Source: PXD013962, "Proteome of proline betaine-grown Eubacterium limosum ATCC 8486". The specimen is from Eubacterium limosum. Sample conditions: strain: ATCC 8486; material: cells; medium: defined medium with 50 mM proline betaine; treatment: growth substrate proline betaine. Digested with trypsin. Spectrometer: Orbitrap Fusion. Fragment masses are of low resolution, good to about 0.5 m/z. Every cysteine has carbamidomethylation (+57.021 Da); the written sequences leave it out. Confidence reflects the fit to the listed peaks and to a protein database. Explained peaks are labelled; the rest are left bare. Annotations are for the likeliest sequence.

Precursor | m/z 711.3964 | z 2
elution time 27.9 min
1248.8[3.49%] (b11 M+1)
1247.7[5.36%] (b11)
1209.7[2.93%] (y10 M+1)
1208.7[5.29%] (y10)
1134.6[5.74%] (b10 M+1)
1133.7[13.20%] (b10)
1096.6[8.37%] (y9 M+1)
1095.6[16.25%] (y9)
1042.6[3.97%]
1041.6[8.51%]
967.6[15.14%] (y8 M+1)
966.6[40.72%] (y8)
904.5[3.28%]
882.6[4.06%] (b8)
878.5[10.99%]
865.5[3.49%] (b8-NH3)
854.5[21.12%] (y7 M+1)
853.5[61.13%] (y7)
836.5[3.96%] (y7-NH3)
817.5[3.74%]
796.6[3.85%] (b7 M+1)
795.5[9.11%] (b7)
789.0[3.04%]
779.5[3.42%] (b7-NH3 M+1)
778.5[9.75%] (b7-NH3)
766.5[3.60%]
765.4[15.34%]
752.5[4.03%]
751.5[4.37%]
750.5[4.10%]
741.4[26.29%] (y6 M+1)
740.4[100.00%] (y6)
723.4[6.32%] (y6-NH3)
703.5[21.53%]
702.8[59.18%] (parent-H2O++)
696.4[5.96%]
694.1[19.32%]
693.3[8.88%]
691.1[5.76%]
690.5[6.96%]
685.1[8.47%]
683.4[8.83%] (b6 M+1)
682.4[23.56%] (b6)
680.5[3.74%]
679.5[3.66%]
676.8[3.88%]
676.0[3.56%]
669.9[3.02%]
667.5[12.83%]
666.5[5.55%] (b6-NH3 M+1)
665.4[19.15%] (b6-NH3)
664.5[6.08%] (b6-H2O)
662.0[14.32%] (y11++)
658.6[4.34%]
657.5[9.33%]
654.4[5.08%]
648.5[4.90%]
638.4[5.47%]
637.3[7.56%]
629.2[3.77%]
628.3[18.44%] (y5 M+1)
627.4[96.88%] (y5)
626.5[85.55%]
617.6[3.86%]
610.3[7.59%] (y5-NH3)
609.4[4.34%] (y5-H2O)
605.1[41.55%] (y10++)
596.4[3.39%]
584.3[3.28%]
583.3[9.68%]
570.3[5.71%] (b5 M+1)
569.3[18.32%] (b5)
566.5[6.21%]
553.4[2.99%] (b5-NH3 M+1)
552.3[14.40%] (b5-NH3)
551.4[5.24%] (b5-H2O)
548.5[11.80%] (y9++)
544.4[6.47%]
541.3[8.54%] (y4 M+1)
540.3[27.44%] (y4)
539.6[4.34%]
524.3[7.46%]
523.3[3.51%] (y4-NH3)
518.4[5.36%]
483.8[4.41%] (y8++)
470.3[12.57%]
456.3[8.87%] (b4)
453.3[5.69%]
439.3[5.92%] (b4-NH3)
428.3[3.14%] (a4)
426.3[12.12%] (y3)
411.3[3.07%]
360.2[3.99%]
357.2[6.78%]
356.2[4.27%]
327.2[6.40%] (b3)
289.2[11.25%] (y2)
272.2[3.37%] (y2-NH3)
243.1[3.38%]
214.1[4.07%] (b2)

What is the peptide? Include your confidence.
VNLELILSNHNR
ID confidence: 99%